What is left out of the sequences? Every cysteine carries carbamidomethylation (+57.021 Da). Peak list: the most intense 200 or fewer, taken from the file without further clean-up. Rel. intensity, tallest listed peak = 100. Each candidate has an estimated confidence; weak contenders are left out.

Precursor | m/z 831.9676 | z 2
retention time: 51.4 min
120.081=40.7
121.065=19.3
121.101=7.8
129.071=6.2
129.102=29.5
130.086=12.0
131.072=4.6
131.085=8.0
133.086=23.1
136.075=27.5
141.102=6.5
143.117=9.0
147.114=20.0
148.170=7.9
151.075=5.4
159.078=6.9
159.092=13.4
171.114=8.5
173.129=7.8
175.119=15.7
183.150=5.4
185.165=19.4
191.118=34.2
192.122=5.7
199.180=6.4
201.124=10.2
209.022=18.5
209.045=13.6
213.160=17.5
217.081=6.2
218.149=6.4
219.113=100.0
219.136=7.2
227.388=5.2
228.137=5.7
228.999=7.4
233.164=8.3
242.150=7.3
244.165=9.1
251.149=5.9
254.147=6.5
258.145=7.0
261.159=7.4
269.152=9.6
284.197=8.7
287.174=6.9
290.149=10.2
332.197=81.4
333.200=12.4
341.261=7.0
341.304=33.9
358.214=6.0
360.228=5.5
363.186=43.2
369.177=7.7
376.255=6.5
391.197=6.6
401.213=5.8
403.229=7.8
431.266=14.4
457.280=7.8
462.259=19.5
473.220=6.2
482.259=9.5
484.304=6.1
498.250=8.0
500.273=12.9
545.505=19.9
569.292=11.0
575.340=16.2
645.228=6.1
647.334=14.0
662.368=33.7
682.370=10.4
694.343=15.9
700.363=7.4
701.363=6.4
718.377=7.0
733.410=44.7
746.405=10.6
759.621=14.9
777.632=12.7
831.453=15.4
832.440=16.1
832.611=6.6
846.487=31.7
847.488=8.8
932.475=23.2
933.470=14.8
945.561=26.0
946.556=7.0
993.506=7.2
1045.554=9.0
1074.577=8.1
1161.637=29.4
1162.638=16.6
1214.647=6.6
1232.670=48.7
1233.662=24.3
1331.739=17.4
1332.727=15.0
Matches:
- AFLVASEVLASLVSEK	0.99
Mods: none | Precursor mass error: -2.0 ppm | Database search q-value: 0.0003 | Precursor neutral mass: 1661.921 Da | Order not shown by the fragments: A1-F2, S6-E7, S14-E15
Assignments: 120.081 [imm. F], 129.102 [y1-H2O], 130.086 [y1-NH3], 143.117 [int(VA-CO)], 147.114 [y1], 159.078 [int(AS)], 171.114 [int(VA)], 173.129 [int(SL-CO)], 185.165 [int(LV-CO)], 191.118 [a2], 192.122 [a2 iso1], 201.124 [int(SL)], 213.160 [int(LV)], 217.081 [int(SE)], 219.113 [b2], 233.164 [int(FL-CO)], 258.145 [y2-H2O], 261.159 [int(FL)], 284.197 [int(LVA)], 332.197 [b3], 333.200 [b3 iso1], 360.228 [int(FLV)], 363.186 [y3], 431.266 [b4], 462.259 [y4], 575.340 [y5], 662.368 [y6], 700.363 [b7-H2O], 701.363 [b7-H2O iso1], 718.377 [b7], 733.410 [y7], 846.487 [y8], 847.488 [y8 iso1], 945.561 [y9], 946.556 [y9 iso1], 1161.637 [y11], 1162.638 [y11 iso1], 1214.647 [y12-H2O], 1232.670 [y12], 1233.662 [y12 iso1], 1331.739 [y13]

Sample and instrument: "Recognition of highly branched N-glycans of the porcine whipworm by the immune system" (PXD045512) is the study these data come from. Sample species: Trichuris suis. Proteins were subjected to digestion with trypsin. Analysis was carried out on Q Exactive.